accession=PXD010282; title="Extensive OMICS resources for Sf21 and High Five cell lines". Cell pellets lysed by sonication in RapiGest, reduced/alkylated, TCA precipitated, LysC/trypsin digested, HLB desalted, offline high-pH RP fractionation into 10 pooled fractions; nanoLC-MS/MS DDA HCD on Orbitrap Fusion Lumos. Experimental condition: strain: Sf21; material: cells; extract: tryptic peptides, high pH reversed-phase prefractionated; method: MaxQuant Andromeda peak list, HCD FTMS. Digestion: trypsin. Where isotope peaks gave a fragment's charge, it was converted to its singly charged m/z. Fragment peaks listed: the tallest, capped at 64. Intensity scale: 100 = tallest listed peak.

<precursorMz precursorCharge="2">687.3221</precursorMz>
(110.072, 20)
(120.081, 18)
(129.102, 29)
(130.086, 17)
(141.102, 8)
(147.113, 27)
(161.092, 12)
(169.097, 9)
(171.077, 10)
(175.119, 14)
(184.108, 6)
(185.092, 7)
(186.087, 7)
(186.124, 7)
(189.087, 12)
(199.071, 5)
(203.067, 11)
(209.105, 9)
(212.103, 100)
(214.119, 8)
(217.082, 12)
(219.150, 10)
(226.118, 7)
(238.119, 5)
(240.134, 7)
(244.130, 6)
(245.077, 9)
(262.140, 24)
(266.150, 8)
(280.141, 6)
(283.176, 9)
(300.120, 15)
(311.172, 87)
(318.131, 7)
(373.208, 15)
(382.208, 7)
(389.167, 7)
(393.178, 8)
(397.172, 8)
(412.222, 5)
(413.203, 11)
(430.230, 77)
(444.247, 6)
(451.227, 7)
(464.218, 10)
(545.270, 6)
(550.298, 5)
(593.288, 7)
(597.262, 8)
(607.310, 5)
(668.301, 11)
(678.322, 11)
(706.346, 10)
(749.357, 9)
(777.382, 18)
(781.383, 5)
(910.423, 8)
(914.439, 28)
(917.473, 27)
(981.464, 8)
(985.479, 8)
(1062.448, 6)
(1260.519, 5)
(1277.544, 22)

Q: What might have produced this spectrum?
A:
  TSEAAHALEAMDK - 99%

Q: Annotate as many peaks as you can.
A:
- 110.07: immonium H
- 129.10: y1-H2O
- 130.09: y1-NH3
- 147.11: y1
- 161.09: a2
- 171.08: b2-H2O
- 189.09: b2
- 244.13: y2-H2O
- 262.14: y2
- 280.14: internal AAH
- 300.12: b3-H2O
- 318.13: b3
- 389.17: b4
- 393.18: y3
- 451.23: internal HALE
- 464.22: y4
- 593.29: y11(2+)
- 597.26: b6
- 668.30: b7
- 678.32: prec-H2O(2+)
- 706.35: y6
- 777.38: y7
- 781.38: b8
- 910.42: b9
- 914.44: y8
- 981.46: b10
- 985.48: y9

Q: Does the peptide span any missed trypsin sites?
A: Count: 0.

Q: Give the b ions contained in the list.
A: b2, b3, b4, b6, b7, b8, b9 and b10.

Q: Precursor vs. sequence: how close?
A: m/z calculated: 687.3219. Resulting error: +0.3 ppm.

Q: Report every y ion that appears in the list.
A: y1, y2, y3, y4, y6, y7, y8, y9 and y11.